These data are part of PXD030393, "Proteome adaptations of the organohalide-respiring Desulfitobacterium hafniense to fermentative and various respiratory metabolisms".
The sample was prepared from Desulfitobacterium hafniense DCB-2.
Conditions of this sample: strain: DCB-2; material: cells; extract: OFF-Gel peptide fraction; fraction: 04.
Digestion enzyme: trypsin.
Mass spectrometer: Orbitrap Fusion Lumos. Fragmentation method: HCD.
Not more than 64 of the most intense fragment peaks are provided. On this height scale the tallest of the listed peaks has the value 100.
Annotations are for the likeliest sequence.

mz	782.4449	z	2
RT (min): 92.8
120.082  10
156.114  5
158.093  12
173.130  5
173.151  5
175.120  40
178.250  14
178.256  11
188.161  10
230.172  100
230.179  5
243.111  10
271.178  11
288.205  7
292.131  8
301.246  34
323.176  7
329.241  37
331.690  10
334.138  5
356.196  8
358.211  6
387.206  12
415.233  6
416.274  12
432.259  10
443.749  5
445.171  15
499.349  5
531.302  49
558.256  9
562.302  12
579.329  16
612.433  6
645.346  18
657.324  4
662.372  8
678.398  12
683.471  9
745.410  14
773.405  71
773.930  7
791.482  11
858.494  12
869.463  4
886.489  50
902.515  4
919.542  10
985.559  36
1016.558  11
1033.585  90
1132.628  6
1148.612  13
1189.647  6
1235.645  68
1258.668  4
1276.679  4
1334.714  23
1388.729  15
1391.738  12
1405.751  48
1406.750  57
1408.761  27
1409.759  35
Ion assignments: 175.120 (y1), 288.205 (y2), 432.259 (y4), 579.329 (y5), 678.398 (y6), 791.482 (y7), 919.542 (y8), 1033.585 (y9), 1148.612 (y10), 1235.645 (y11), 329.241 (b1), 416.274 (b2), 531.302 (b3), 645.346 (b4), 773.405 (b5), 886.489 (b6), 985.559 (b7), 1132.628 (b8), 1189.647 (b9), 1276.679 (b10), 158.093 (y1-NH3), 271.178 (y2-NH3), 358.211 (y3-NH3), 415.233 (y4-NH3), 562.302 (y5-NH3), 902.515 (y8-NH3), 1016.558 (y9-NH3), 869.463 (b6-NH3), 1258.668 (b10-H2O), 301.246 (a1), 745.410 (a5), 858.494 (a6), 773.930 (precursor-NH3(2+)), 243.111 (internal NQ), 292.131 (internal FGS), 356.196 (internal NQL), 445.171 (internal SDNQ), 120.082 (immonium F), 230.172 (cleaved tag)
What it could be:
* [TMT6plex]-VSDNQLVFGSLR (prob. 99%)
PTMs: a TMT 6/10/11-plex tag on the N-terminus
Chemical formula: C66[13C]4H115N18[15N]O21
Calculated monoisotopic mass: 1562.8619 Da
Backbone bonds with an ion: 11 of 11
Taxon: Desulfitobacterium hafniense
Stretches of unproven order: none